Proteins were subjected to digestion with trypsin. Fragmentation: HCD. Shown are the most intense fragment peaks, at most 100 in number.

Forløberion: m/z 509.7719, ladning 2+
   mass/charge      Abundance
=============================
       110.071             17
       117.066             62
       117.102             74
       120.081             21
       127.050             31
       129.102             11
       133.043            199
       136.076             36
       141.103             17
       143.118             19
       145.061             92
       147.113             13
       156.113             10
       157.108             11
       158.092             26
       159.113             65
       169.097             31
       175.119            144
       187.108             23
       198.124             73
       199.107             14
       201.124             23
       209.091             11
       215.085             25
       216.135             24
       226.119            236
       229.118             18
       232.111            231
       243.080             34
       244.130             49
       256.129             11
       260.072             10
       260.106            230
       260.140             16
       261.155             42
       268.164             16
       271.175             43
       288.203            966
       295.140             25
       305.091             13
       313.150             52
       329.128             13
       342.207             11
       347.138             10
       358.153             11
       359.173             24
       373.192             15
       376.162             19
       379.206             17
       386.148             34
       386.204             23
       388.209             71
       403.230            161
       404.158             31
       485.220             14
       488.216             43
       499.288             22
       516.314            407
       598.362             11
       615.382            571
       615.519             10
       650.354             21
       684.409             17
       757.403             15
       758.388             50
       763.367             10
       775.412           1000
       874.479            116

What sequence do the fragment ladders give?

The precursor has m/z 509.7719 and charge 2+, which gives a neutral mass of 1017.529 Da.

We read the y series from the C-terminus, starting from water plus a proton (19.018):
y1 175.119: +156.101 = R
y2 288.203: +113.084 = L/I
y3 403.230: +115.027 = D
y4 516.314: +113.084 = L/I
y5 615.382: +99.068 = V
y6 775.412: +160.030 = C(+57.02)
y7 874.479: +99.067 = V
From the final y ion to the full peptide (MH+): 144.06 = a gap that may be G + S (this step gives no order)

b series from the N-terminal end, starting value H+ (1.007):
b2 145.061: +144.054 = a gap that may be G + S (this step gives no order)
b3 244.130: +99.069 = V
b4 404.158: +160.028 = C(+57.02)

Together the steps give <144.054>VC(+57.02)VLDLR, with each open stretch written as its mass. Each L may be isoleucine.

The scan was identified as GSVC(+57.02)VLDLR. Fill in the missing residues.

The gap of 144.054 is GS, calculated 144.053.
Its calculated mass is 1017.528 Da, and the precursor gives 1017.529.

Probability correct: 99%
Fragment assignments: 175.12 [y1], 288.20 [y2], 403.23 [y3], 516.31 [y4], 615.38 [y5], 775.41 [y6], 388.21 [y6(2+)], 874.48 [y7], 145.06 [b2], 244.13 [b3], 404.16 [b4], 157.11 [y1-H2O], 158.09 [y1-NH3], 271.18 [y2-NH3], 386.20 [y3-NH3], 499.29 [y4-NH3], 757.40 [y6-H2O], 758.39 [y6-NH3], 379.21 [y6-H2O(2+)], 127.05 [b2-H2O], 226.12 [b3-H2O], 386.15 [b4-H2O], 485.22 [b5-H2O], 117.07 [a2], 216.14 [a3], 376.16 [a4], 159.11 [internal SV-CO], 169.10 [internal SV-H2O], 187.11 [internal SV], 201.12 [internal LD-CO], 229.12 [internal LD], 232.11 [internal VC(+57.02)-CO], 260.11 [internal VC(+57.02)], 329.13 [internal SVC(+57.02)-H2O], 347.14 [internal SVC(+57.02)], 359.17 [internal VC(+57.02)V], 373.19 [internal C(+57.02)VL], 488.22 [internal C(+57.02)VLD], 133.04 [imm. C(cam)]